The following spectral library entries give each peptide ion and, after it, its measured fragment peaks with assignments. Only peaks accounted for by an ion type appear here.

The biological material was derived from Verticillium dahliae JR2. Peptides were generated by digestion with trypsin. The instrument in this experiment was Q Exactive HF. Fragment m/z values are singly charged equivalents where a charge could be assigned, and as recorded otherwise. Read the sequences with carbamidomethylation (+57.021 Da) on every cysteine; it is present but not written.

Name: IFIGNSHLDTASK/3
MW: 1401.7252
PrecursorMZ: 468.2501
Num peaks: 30
110.072 6 Imm-H
120.081 75 Imm-F
129.102 34 y1-H2O
130.086 17 y1-NH3
143.118 3 internal-IG-CO
147.113 26 y1
159.077 3 internal-AS
171.112 7 internal-IG
172.071 2 internal-GN
216.134 3 y2-H2O
225.099 2 internal-SH
233.165 100 a2
234.144 21 y2
261.160 29 b2
285.156 2 internal-IGN
305.181 3 y3
406.229 15 y4
420.712 2 y8-H2O++
429.718 2 y8++
486.741 2 y9++
506.248 2 y10-H2O++
521.259 14 y5
634.344 16 y6
771.397 14 y7
858.431 10 y8
1011.489 2 y10-H2O
1012.470 5 y10-NH3
1029.495 56 y10
1124.566 3 y11-H2O
1142.574 20 y11
Chance of being right: 99%

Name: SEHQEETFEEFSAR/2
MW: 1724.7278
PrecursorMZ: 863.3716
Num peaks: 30
120.081 2 Imm-F
175.119 15 y1
217.080 2 b2
246.154 5 y2
249.097 10 internal-EH-H2O
258.108 3 internal-QE
266.125 28 internal-HQ
267.106 5 internal-EH
333.186 9 y3
336.130 28 b3-H2O
354.140 51 b3
480.258 17 y4
482.199 28 b4
609.298 16 y5
611.232 18 b5
677.789 5 y11-H2O++
738.331 27 y6
740.279 11 b6
823.312 2 b7-H2O
841.326 2 b7
885.411 18 y7
986.458 35 y8
1097.470 4 y9-H2O
1115.500 47 y9
1227.518 4 y10-NH3
1244.541 79 y10
1354.591 9 y11-H2O
1355.581 15 y11-NH3
1372.601 54 y11
1509.662 100 y12
Chance of being right: 99%